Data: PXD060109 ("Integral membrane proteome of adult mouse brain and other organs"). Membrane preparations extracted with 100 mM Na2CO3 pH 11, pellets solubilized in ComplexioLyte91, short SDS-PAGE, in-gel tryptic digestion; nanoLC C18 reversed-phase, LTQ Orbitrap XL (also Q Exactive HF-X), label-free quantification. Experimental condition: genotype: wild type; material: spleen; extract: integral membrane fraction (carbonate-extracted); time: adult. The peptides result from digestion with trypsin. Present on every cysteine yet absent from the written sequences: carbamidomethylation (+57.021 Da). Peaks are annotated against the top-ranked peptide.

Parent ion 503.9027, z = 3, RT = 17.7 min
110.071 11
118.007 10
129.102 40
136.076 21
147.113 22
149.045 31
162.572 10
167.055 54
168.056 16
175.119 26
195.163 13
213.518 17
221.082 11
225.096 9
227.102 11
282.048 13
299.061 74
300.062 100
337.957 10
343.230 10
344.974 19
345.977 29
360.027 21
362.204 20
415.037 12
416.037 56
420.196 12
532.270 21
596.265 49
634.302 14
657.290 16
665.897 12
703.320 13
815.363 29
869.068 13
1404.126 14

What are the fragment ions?
mz,ion
147.113,y1 +K
362.204,y3 +SQ
596.265,y5 +SM[Oxidation]
634.302,y11^2
657.290,b5
815.363,b7 +TG
129.102,y1-H2O
532.270,y5-CH4SO
225.096,b2-H2O

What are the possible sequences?
* NQREETGVSM[Oxidation]SQK	almost certain, 99%